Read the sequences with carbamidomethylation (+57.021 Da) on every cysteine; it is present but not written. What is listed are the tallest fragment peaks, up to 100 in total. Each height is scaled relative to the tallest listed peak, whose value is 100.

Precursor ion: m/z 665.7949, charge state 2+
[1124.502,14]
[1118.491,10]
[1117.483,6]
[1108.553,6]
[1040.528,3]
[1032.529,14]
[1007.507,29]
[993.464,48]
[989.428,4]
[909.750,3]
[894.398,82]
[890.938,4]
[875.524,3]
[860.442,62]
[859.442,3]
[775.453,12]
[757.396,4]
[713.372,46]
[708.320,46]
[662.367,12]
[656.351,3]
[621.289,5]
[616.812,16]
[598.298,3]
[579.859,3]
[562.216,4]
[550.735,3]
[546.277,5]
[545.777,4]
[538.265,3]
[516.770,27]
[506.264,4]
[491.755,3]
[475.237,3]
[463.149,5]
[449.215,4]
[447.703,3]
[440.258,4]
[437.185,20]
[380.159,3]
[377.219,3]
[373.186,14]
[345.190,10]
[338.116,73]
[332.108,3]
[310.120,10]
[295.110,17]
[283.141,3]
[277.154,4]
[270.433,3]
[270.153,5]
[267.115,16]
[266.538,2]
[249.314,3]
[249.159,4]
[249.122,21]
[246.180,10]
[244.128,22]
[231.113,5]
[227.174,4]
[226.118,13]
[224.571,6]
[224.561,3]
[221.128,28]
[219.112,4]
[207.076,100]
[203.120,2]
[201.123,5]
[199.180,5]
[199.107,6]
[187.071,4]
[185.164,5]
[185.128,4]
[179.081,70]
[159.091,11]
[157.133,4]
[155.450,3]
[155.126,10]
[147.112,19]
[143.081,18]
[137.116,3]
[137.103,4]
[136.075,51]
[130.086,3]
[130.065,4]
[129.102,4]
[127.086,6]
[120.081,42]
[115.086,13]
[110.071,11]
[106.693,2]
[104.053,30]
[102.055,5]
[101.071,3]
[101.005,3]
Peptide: [Carbamyl]-YMVWSDEMVK, very strong, 99%
Monoisotopic mass: 1329.5733 Da
Precursor mass error: +1.4 ppm
Bond coverage: 9 of 9
From protein: GDP-fucose protein O-fucosyltransferase 1 (POFUT1, Q9H488)
Taxon: Homo sapiens
Precursor neutral mass: 1329.575 Da
Order not fixed by the main ion series: none
Interpreted peaks: 147.11: y1, 246.18: y2, 377.22: y3, 506.26: y4, 621.29: y5, 708.32: y6, 894.40: y7, 447.70: y7++, 993.46: y8, 1124.50: y9, 207.08: b1, 338.12: b2, 437.19: b3, 129.10: y1-H2O, 130.09: y1-NH3, 179.08: a1, 310.12: a2, 203.12: int MV-CO, 231.11: int MV, 332.11: int SDE, 373.19: int VWS, 463.15: int SDEM, 102.06: imm. E, 104.05: imm. M, 136.08: imm. Y, 159.09: imm. W

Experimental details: Sample: Homo sapiens. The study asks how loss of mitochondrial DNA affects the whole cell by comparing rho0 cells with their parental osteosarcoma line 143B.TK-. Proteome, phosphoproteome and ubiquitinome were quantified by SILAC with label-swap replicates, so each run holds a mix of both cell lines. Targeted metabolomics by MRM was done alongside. Experimental condition: material: cells; strain: 143B.TK- and its rho0 derivative (mixed); method: SILAC labelling, Q Exactive; silac mix: rho0 cells versus parental 143B.TK- cells; fraction: pH 6. The digest was prepared with trypsin. The experiment used HCD for fragmentation.